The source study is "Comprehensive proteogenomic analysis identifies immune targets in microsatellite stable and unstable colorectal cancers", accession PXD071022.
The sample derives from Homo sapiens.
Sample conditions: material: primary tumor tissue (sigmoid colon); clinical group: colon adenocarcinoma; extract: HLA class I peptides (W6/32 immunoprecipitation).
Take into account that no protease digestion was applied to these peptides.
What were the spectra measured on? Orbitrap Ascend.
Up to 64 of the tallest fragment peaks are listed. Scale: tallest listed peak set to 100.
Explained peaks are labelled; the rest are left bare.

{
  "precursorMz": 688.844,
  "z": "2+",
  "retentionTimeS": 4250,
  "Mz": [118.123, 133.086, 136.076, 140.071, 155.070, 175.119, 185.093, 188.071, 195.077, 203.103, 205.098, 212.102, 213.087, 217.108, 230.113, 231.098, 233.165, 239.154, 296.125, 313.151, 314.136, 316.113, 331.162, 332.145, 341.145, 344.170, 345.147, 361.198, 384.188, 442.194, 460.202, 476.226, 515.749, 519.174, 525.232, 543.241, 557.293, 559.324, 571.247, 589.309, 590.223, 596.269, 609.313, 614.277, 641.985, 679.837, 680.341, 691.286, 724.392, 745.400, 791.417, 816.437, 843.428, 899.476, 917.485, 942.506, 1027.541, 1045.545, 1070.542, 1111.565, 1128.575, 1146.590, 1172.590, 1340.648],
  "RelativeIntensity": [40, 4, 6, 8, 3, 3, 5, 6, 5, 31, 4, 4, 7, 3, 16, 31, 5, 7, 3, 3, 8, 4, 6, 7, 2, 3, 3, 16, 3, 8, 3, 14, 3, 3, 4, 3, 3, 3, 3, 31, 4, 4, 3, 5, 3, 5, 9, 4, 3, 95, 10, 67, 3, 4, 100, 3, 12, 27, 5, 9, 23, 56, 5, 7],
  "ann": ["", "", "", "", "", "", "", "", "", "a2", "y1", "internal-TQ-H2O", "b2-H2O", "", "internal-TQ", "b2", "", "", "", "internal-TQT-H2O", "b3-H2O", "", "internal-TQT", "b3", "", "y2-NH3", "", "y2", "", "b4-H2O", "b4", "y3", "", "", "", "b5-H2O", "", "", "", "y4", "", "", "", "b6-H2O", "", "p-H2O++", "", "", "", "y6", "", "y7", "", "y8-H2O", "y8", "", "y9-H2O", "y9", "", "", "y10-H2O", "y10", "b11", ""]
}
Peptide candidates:
1. TETQTAGVIDRW: secure
Molecular formula: C59H93N17O21 | Backbone bonds with an ion: 9 of 11 | Measured neutral mass: 1375.673 Da | Order not fixed by the main ion series: T1-E2, G7-V8